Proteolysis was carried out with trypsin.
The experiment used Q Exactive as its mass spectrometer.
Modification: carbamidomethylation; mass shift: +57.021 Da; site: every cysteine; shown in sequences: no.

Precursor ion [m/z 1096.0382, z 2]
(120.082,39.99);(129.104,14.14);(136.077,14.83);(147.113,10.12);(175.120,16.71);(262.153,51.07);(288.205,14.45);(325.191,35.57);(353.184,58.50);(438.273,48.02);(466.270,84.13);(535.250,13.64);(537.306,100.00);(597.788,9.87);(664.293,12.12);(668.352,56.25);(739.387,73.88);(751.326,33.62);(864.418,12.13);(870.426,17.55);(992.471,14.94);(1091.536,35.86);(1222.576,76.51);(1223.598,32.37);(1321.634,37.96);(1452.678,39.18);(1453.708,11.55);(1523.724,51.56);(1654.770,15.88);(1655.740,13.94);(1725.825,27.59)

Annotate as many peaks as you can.
175.120 y1 | 262.153 y2 | 535.250 y5 | 664.293 y6 | 751.326 y7 | 864.418 y8 | 992.471 y9 | 1091.536 y10 | 1222.576 y11 | 1321.634 y12 | 1452.678 y13 | 1523.724 y14 | 1654.770 y15 | 1725.825 y16 | 353.184 b4 | 466.270 b5 | 537.306 b6 | 668.352 b7 | 739.387 b8 | 870.426 b9 | 325.191 a4 | 438.273 a5

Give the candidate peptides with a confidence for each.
{"[Gln->pyro-Glu]-QGALIAMAMVMVQISEASDSR": 0.99}

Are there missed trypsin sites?
Zero.

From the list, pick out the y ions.
y1, y2, y5, y6, y7, y8, y9, y10, y11, y12, y13, y14, y15 and y16.

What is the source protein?
26S proteasome non-ATPase regulatory subunit 1 homolog A (RPN2A, O48844), residues 695 to 715 (shared; other genes: 5).

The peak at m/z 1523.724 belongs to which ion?
The ion observed at m/z 1523.724 is y14. It represents the last 14 residues (AMVMVQISEASDSR), charge 1+.